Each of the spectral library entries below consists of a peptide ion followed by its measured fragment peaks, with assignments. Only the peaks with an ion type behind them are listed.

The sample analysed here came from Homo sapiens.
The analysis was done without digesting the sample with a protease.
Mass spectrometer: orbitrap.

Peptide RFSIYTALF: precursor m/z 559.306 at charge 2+
```text
120.081;84 <Imm-F>
136.076;69 <Imm-Y>
166.086;45 <y1+>
201.123;3 <internal SI>
207.113;10 <internal FS-CO>
235.108;4 <internal FS>
237.123;10 <internal YT-CO>
247.108;7 <internal YT-H2O>
261.160;5 <y2-H2O+>
265.119;3 <internal YT>
279.171;9 <y2+>
287.150;3 <b2-NH3+>
374.182;3 <b3-NH3+>
391.209;4 <b3+>
476.297;10 <a4+>
504.292;28 <b4+>
639.362;10 <a5+>
650.328;4 <b5-NH3+>
667.355;19 <b5+>
740.408;19 <a6+>
750.393;68 <b6-H2O+>
768.403;40 <b6+>
811.445;100 <a7+>
839.441;67 <b7+>
924.530;37 <a8+>
952.523;7 <b8+>
```
P(correct): 0.99

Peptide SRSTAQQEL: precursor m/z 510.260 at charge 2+
```text
132.102;38 <y1+>
227.114;10 <b2-NH3+>
243.135;35 <y2-H2O+>
316.161;9 <b6++>
371.193;9 <y3-H2O+>
404.225;7 <a4+>
414.210;6 <b4-H2O+>
432.220;20 <b4+>
475.262;36 <a5+>
503.257;86 <b5+>
603.321;38 <a6+>
631.315;100 <b6+>
731.380;53 <a7+>
742.344;6 <b7-NH3+>
759.374;48 <b7+>
860.422;39 <a8+>
888.417;20 <b8+>
```
P(correct): 0.99